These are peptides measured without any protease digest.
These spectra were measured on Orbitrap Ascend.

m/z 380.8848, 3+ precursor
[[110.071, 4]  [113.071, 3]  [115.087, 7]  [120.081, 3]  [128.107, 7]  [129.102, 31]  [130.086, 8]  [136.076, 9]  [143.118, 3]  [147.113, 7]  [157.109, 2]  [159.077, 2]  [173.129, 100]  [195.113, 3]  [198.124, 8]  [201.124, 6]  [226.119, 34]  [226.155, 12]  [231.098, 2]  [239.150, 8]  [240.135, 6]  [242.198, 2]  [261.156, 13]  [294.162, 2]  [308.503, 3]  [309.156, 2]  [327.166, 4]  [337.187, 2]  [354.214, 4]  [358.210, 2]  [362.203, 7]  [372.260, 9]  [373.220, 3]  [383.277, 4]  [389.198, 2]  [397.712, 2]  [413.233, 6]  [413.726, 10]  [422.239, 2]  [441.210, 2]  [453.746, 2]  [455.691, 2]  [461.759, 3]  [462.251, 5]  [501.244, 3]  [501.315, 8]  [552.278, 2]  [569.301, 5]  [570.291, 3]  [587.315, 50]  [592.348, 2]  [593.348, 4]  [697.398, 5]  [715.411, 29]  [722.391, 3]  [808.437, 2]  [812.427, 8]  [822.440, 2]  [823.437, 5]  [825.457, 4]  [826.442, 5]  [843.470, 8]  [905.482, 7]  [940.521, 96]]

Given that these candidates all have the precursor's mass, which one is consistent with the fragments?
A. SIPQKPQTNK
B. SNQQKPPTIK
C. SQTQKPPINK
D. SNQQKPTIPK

SIPQKPQTNK, option A.

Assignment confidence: 99%
Identified fragments: 147.113 is y1 | 261.156 is y2 | 362.203 is y3 | 587.315 is y5 | 294.162 is y5^2 | 715.411 is y6 | 358.210 is y6^2 | 843.470 is y7 | 422.239 is y7^2 | 940.521 is y8 | 201.124 is b2 | 129.102 is y1-H2O | 130.086 is y1-NH3 | 569.301 is y5-H2O | 570.291 is y5-NH3 | 697.398 is y6-H2O | 825.457 is y7-H2O | 826.442 is y7-NH3 | 413.233 is y7-H2O^2 | 413.726 is y7-NH3^2 | 461.759 is y8-H2O^2 | 462.251 is y8-NH3^2 | 173.129 is a2 | 198.124 is internal PQ-CO | 226.119 is internal PQ | 226.155 is internal KP | 309.156 is internal PQT-H2O | 327.166 is internal PQT | 354.214 is internal PQK | 441.210 is internal PQTN